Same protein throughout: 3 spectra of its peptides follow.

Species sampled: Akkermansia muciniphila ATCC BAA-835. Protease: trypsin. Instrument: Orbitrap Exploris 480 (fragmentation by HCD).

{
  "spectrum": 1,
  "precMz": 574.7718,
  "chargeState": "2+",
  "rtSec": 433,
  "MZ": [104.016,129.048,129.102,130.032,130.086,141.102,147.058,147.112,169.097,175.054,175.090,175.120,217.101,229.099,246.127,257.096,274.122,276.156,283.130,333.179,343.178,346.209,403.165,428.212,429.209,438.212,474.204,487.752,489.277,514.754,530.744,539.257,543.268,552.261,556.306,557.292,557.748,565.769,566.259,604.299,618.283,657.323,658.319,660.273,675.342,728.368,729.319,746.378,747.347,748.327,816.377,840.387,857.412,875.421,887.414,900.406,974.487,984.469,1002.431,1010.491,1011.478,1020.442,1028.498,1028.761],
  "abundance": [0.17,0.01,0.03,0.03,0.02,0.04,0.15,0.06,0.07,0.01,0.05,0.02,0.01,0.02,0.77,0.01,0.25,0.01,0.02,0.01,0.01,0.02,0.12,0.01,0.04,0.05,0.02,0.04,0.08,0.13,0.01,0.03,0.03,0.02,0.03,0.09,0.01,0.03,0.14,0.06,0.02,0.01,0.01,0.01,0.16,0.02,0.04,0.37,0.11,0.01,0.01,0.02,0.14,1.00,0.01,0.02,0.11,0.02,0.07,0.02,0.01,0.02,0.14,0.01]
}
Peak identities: y1 +K at 147.112, y2 +E at 276.156, y3 +G at 333.179, y4 +R at 489.277, y5 +D at 604.299, y6 +A at 675.342, y7 +A at 746.378, y8 +E at 875.421, y8++ at 438.212, y9 +V at 974.487, y9++ at 487.752, b2 +C[Propionamide]V at 274.122, b3 +E at 403.165, b4 +A at 474.204, b6 +AD at 660.273, b7 +R at 816.377, b9 +GE at 1002.431, y1-H2O at 129.102, y1-NH3 at 130.086, y6-H2O at 657.323, y6-NH3 at 658.319, y7-H2O at 728.368, y8-H2O at 857.412, y8-H2O++ at 429.209, a1 at 147.058, a2 at 246.127, p-H2O++ at 565.769, p-NH3++ at 566.259
Proposed peptides: {"C[Propionamide]VEAADRGEK": 0.90}

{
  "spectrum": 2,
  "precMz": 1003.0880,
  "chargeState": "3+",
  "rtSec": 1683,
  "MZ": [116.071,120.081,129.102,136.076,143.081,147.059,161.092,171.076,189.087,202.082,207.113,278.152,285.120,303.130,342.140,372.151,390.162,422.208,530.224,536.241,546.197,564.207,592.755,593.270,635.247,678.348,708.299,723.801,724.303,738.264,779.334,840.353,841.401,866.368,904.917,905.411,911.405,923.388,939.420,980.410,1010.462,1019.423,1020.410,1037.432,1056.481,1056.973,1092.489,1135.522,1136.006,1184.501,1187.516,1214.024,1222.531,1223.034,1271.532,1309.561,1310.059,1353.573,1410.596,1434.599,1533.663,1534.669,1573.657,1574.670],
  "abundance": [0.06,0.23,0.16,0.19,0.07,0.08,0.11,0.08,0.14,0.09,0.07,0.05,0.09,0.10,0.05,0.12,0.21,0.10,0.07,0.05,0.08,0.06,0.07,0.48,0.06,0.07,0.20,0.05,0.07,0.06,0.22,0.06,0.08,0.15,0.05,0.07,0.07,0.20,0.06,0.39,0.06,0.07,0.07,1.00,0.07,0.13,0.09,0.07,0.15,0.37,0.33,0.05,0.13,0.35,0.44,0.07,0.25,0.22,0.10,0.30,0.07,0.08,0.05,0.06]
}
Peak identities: y2 +MK at 278.152, y4 +GS at 422.208, y6 +GN at 593.270, y7 +D at 708.299, y8 +A at 779.334, y9 +S at 866.368, y10 +G at 923.388, y11 +G at 980.410, y12 +G at 1037.432, y13 +F at 1184.501, y13++ at 592.755, y14 +S at 1271.532, y15 +Y at 1434.599, y16 +V at 1533.663, y18++ +KF at 904.917, y21++ +STD at 1056.481, y25++ at 1222.531, y26++ +C[Propionamide] at 1309.561, b2 +ST at 189.087, b3 +N at 303.130, b4 +S at 390.162, b5 +C[Propionamide] at 564.207, b6 +A at 635.247, b15 at 1573.657, y1-H2O at 129.102, y12-H2O at 1019.423, y12-NH3 at 1020.410, y25-NH3++ at 1214.024, b2-H2O at 171.076, b3-H2O at 285.120, b4-H2O at 372.151, b5-H2O at 546.197, a2 at 161.092, internal NS at 202.082, imm. F at 120.081, imm. Y at 136.076, y18++ 13C at 905.411, y21++ 13C at 1056.973, y25++ 13C at 1223.034, y16 13C at 1534.669, b15 13C at 1574.670
Proposed peptides: {"STNSC[Propionamide]ACSASTDKFVYSFGGGSADGNGSMK": 0.90}

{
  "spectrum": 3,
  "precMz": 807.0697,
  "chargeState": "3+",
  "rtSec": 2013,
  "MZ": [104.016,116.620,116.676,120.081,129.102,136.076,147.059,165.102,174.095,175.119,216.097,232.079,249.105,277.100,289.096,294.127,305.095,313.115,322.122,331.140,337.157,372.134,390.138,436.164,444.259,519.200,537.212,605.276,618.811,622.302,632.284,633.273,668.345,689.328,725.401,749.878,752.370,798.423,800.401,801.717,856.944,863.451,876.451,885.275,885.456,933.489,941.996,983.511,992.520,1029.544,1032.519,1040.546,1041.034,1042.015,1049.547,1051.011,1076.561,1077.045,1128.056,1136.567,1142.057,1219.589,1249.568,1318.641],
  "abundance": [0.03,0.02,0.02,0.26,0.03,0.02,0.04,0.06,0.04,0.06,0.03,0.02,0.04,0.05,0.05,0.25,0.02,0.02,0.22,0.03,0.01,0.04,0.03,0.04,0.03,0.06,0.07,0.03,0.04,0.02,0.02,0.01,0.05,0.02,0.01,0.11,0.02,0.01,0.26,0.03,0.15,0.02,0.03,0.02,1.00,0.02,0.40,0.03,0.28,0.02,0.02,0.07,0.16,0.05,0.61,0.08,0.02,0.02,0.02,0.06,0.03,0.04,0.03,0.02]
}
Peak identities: y1 +R at 175.119, y4 +PTA at 444.259, y11++ at 618.811, y12++ +V at 668.345, y13++ +Y at 749.878, y14++ +T at 800.401, y15++ +L at 856.944, y16++ +G at 885.456, y17++ +L at 941.996, y18++ +T at 992.520, y19++ +N at 1049.547, y20++ +C[Propionamide] at 1136.567, b2 +FC[Propionamide] at 322.122, b3 +N at 436.164, b4 +T at 537.212, y3-H2O++ at 165.102, y9-NH3 at 1029.544, y11-NH3 at 1219.589, y16-H2O++ at 876.451, y17-NH3++ at 933.489, y18-H2O++ at 983.511, y19-H2O++ at 1040.546, y19-NH3++ at 1041.034, y20-NH3++ at 1128.056, b4-H2O at 519.200, b5-H2O at 632.284, b5-NH3 at 633.273, a2 at 294.127, internal NT at 216.097, internal C[Propionamide]N at 289.096, imm. F at 120.081, imm. Y at 136.076
Proposed peptides: {"FC[Propionamide]NTLGLTYVSCSPYRVPTAR": 0.90}

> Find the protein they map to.
Pyruvate, phosphate dikinase (Amuc_1974, B2UNS1).

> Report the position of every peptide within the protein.
STNSCACSASTDKFVYSFGGGSADGNGSMK (2-31), CVEAADRGEK (438-447), FCNTLGLTYVSCSPYRVPTAR (883-903).

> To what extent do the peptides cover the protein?
Sequence coverage is 7% (61 of 914 residues).